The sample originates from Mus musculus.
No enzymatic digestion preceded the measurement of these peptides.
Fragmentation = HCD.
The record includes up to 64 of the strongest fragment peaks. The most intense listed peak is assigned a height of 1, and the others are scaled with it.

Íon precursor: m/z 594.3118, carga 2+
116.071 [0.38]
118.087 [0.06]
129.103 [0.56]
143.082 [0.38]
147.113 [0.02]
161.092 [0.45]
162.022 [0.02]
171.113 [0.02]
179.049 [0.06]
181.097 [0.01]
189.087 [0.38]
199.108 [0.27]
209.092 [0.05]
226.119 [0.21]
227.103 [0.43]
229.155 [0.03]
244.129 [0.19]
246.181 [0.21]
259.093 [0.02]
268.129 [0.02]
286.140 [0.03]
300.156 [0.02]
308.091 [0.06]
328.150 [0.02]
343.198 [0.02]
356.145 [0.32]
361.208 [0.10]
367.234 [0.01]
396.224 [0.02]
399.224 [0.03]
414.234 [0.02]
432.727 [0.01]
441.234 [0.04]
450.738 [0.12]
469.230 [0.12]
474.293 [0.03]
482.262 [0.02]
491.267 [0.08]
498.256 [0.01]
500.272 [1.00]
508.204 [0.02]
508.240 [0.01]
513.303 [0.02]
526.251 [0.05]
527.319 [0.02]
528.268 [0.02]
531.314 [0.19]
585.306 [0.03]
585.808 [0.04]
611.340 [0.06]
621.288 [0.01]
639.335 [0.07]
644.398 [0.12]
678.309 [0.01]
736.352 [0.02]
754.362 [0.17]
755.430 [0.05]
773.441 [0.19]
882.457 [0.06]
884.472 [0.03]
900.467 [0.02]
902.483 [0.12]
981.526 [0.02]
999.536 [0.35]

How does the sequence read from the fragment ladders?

The uncharged mass of the precursor at m/z 594.3118 (2+) is 1186.609 Da.

In the y series, reading runs from the C-terminus and begins at water plus a proton (19.018):
y1 118.087: +99.069 = V
y2 246.181: +128.094 = K
y3 361.208: +115.027 = D
y4 474.293: +113.085 = L/I
y5 531.314: +57.021 = G
y6 644.398: +113.084 = L/I
y7 773.441: +129.043 = E
y8 902.483: +129.042 = E
y9 999.536: +97.053 = P
Going from the last y ion to the whole peptide (MH+): 188.08 = a mass that would fit G + M, or S + T

The b ladder begins at 1.007 (a proton) and is read from the N-terminus:
b2 189.087: +188.080 = a mass that would fit G + M, or S + T
b3 286.140: +97.053 = P

The steps fix <188.080>PEELGLDKV, where a mass stands for residues that they leave open. Each L may be isoleucine.

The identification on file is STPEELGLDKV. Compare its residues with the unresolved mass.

188.080 = ST (calculated 188.080)
Calculated mass 1186.608 Da; observed 1186.609 Da.

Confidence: 99%
Peak labels:
118.087,y1
161.092,a2
171.113,internal LG
181.097,internal TP-H2O
189.087,b2
199.108,internal TP
209.092,internal PE-H2O
227.103,internal PE
229.155,y2-NH3
244.129,internal DK
246.181,y2
259.093,internal EE
268.129,b3-H2O
286.140,b3
300.156,internal ELG
328.150,internal TPE
343.198,y3-H2O
356.145,internal PEE
361.208,y3
399.224,internal LGLD
414.234,internal GLDK
469.230,internal PEEL
474.293,y4
491.267,y9-H2O++
500.272,y9++
513.303,y5-H2O
526.251,internal PEELG
531.314,y5
585.306,parent-H2O++
585.808,parent-H2O++ isotope
639.335,internal PEELGL
644.398,y6
755.430,y7-H2O
773.441,y7
884.472,y8-H2O
902.483,y8
981.526,y9-H2O
999.536,y9